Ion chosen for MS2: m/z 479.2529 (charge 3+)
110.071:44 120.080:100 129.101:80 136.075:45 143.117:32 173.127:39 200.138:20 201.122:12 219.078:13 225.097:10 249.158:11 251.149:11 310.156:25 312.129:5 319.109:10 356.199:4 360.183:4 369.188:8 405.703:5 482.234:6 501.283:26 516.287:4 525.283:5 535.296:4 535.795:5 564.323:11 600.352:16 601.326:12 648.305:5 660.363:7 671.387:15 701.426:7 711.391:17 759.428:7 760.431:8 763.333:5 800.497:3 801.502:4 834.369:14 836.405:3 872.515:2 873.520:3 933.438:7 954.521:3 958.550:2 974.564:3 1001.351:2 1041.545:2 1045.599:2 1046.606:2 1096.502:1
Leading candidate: GLSHSPWAVK(+226.08)K, probability 0.75
Neutral mass: 1434.737 Da
Identified fragments:
| m/z | ion |
|---|---|
| 501.28 | y2 +K(+226.08)K |
| 251.15 | y2++ |
| 600.35 | y3 +V |
| 671.39 | y4 +A |
| 954.52 | y6 +PW |
| 1041.55 | y7 +S |
| 482.23 | b5 |
| 836.41 | b8 +PWA |
| 129.10 | y1-H2O |
| 143.12 | a2 |
| 312.13 | SHS internal |
| 525.28 | AVK(+226.08) internal |
| 110.07 | Imm-H |

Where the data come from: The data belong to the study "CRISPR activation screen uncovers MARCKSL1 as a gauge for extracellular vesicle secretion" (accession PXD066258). The sample analysed here came from Homo sapiens. Protease: trypsin. These are HCD spectra.